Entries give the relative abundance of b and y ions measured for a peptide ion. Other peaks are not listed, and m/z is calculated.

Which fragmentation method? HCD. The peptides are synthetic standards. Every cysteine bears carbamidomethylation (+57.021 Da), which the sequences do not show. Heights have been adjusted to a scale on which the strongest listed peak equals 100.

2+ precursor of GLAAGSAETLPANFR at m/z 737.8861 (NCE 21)
#1 171.113|4 <b2>
#2 175.119|2 <y1>
#3 242.150|16 <b3>
#4 313.187|13 <b4>
#5 322.187|4 <y2>
#6 370.208|7 <b5>
#7 436.230|3 <y3>
#8 457.241|9 <b6>
#9 507.267|2 <y4>
#10 528.278|11 <b7>
#11 581.796|1 <y11++>
#12 604.320|100 <y5>
#13 617.315|13 <y12++>
#14 652.833|14 <y13++>
#15 657.320|10 <b8>
#16 717.404|19 <y6>
#17 758.368|10 <b9>
#18 818.452|23 <y7>
#19 871.452|23 <b10>
#20 947.495|23 <y8>
#21 1018.532|15 <y9>
#22 1105.564|9 <y10>
#23 1162.585|17 <y11>
#24 1233.622|4 <y12>

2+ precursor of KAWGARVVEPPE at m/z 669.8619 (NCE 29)
#1 148.060|2 <y1>
#2 200.139|6 <b2>
#3 245.113|38 <y2>
#4 342.166|100 <y3>
#5 386.219|3 <b3>
#6 434.761|2 <b8++>
#7 471.209|2 <y4>
#8 499.283|8 <b9++>
#9 547.809|30 <b10++>
#10 596.335|8 <b11++>
#11 769.447|2 <b7>
#12 868.515|8 <b8>
#13 896.484|2 <y8>
#14 953.505|8 <y9>
#15 997.558|55 <b9>
#16 1094.611|3 <b10>
#17 1139.584|12 <y10>
#18 1210.621|9 <y11>

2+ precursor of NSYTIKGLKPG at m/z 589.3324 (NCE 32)
#1 173.092|100 <y2>
#2 202.082|15 <b2>
#3 301.187|9 <y3>
#4 365.146|12 <b3>
#5 407.263|4 <y8++>
#6 466.193|10 <b4>
#7 471.293|7 <y5>
#8 488.795|8 <y9++>
#9 532.311|6 <y10++>
#10 551.816|2 <b10++>
#11 579.277|3 <b5>
#12 599.388|13 <y6>
#13 707.372|1 <b6>
#14 712.472|7 <y7>
#15 764.394|11 <b7>
#16 813.519|15 <y8>
#17 877.478|16 <b8>
#18 976.583|8 <y9>
#19 1005.573|9 <b9>

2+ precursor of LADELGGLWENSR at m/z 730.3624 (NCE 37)
#1 175.119|12 <y1>
#2 185.128|25 <b2>
#3 262.151|8 <y2>
#4 300.155|41 <b3>
#5 376.194|22 <y3>
#6 429.198|16 <b4>
#7 505.237|16 <y4>
#8 656.325|2 <b7>
#9 691.316|32 <y5>
#10 804.400|10 <y6>
#11 861.421|24 <y7>
#12 918.443|100 <y8>
#13 1031.527|28 <y9>
#14 1160.569|10 <y10>
#15 1275.596|12 <y11>
#16 1346.634|4 <y12>

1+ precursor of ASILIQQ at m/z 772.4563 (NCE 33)
#1 147.076|6 <y1>
#2 272.160|73 <b3>
#3 275.135|32 <y2>
#4 385.245|100 <b4>
#5 388.219|10 <y3>
#6 498.329|9 <b5>

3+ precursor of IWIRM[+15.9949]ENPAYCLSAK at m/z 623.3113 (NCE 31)
#1 147.113|18 <y1>
#2 218.150|11 <y2>
#3 300.171|44 <b2>
#4 305.182|24 <y3>
#5 358.699|1 <b5++>
#6 371.184|4 <y6++>
#7 418.266|13 <y4>
#8 423.221|2 <b6++>
#9 455.229|56 <y8++>
#10 480.242|34 <b7++>
#11 528.768|7 <b8++>
#12 564.287|4 <b9++>
#13 569.356|3 <b4>
#14 578.297|31 <y5>
#15 716.391|2 <b5>
#16 728.340|13 <y12++>
#17 741.360|100 <y6>
#18 782.376|5 <b12++>
#19 784.882|57 <y13++>
#20 812.397|32 <y7>
#21 845.434|10 <b6>
#22 861.411|1 <b14++>
#23 877.921|30 <y14++>
#24 909.450|60 <y8>
#25 959.477|56 <b7>
#26 1023.493|4 <y9>
#27 1127.567|3 <b9>

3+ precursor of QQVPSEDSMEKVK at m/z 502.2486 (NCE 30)
#1 147.113|12 <y1>
#2 246.181|6 <y2>
#3 257.124|6 <b2>
#4 317.683|2 <y5++>
#5 356.193|7 <b3>
#6 361.199|9 <y6++>
#7 374.276|7 <y3>
#8 418.713|6 <y7++>
#9 483.234|2 <y8++>
#10 503.319|13 <y4>
#11 526.750|9 <y9++>
#12 540.278|1 <b5>
#13 575.276|100 <y10++>
#14 624.811|13 <y11++>
#15 634.359|10 <y5>
#16 669.320|2 <b6>
#17 721.391|15 <y6>
#18 836.418|15 <y7>
#19 965.461|7 <y8>
#20 1052.493|13 <y9>
#21 1149.546|2 <y10>

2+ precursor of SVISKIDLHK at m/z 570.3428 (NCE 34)
#1 147.113|23 <y1>
#2 187.108|75 <b2>
#3 284.172|35 <y2>
#4 300.192|15 <b3>
#5 377.235|9 <y6++>
#6 387.224|6 <b4>
#7 397.256|31 <y3>
#8 420.751|22 <y7++>
#9 477.293|35 <y8++>
#10 512.283|24 <y4>
#11 515.319|2 <b5>
#12 526.827|5 <y9++>
#13 625.367|40 <y5>
#14 628.403|7 <b6>
#15 743.430|16 <b7>
#16 753.462|26 <y6>
#17 840.494|100 <y7>
#18 856.514|8 <b8>
#19 953.578|55 <y8>
#20 993.573|7 <b9>